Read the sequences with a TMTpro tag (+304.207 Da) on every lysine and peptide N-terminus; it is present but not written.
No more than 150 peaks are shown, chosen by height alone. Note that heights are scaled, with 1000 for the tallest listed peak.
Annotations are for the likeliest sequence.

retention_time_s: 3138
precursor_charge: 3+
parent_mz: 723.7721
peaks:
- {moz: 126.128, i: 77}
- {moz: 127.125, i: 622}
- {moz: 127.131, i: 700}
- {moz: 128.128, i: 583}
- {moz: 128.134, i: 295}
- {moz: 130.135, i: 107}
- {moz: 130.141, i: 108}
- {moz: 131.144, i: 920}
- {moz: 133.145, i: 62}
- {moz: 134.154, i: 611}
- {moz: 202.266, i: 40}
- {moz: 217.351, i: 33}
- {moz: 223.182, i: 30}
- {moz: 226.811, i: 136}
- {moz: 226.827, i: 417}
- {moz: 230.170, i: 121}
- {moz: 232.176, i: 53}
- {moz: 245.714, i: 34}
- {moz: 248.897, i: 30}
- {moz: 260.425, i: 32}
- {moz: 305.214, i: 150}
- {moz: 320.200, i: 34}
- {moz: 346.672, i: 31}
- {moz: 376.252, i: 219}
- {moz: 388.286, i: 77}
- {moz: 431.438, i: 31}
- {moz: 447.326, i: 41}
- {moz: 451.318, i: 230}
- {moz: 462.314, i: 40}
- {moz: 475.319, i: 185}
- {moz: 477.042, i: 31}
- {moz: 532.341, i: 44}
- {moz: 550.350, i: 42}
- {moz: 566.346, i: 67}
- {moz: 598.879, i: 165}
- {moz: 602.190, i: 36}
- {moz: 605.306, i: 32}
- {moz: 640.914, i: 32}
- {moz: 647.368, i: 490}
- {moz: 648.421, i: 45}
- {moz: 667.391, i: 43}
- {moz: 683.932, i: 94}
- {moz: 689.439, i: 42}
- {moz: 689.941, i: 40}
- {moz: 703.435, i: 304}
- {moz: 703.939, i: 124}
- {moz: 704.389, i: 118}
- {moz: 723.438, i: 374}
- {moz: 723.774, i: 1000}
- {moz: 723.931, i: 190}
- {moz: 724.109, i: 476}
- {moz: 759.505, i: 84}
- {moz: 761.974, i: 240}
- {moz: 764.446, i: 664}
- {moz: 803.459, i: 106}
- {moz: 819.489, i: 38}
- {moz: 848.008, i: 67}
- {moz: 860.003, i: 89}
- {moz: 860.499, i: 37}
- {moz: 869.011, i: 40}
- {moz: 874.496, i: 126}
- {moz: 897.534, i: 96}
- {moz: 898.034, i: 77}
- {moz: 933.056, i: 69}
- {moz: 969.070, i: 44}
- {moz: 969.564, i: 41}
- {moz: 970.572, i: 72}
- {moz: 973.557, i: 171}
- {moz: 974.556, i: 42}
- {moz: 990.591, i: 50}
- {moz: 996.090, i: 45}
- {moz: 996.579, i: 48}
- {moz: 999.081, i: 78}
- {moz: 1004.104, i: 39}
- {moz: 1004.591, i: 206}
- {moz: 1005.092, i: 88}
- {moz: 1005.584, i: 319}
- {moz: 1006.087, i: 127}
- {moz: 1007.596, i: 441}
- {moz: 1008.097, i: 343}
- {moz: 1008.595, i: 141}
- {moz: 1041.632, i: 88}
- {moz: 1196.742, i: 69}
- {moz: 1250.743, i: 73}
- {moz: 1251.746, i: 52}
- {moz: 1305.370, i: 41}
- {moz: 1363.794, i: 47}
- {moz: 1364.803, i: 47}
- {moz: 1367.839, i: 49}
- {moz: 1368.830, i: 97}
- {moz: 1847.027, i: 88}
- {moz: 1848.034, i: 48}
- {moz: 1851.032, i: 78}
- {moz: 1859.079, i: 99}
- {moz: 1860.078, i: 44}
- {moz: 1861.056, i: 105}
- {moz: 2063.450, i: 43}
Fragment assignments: 451.318 [y1 +K], 566.346 [y2 +D], 667.391 [y3 +T], 764.446 [y4 +P], 1196.742 [y5 +K], 598.879 [y5²⁺], 683.932 [y7²⁺ +AV], 761.974 [y9²⁺ +GV], 819.489 [y10²⁺ +D], 848.008 [y11²⁺ +G], 897.534 [y12²⁺ +V], 376.252 [b1 +A], 475.319 [b2 +V], 532.341 [b3 +G], 647.368 [b4 +D], 704.389 [b5 +G], 803.459 [b6 +V], 874.496 [b7 +A], 973.557 [b8 +V], 703.435 [b9²⁺ +K], 860.003 [b12²⁺ +PTD], 447.326 [a2], 723.774 [p³⁺], 305.214 [tag ion], 126.128 [reporter], 127.125 [reporter], 127.131 [reporter], 128.128 [reporter], 128.134 [reporter], 130.135 [reporter], 130.141 [reporter], 131.144 [reporter], 133.145 [reporter], 134.154 [reporter], 703.939 [b9²⁺ M+1], 724.109 [p³⁺ M+1], 860.499 [b12²⁺ M+1], 898.034 [y12²⁺ M+1], 974.556 [b8 M+1]
Ranked matches:
1. AVGDGVAVKPTDK (99%)
Molecular formula: C78[13C]21H168N18[15N]6O28; Share of listed intensity explained: 65%; Measured neutral mass: 2168.294 Da

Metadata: Proteins were digested with trypsin. What were the spectra measured on? Orbitrap Fusion Lumos.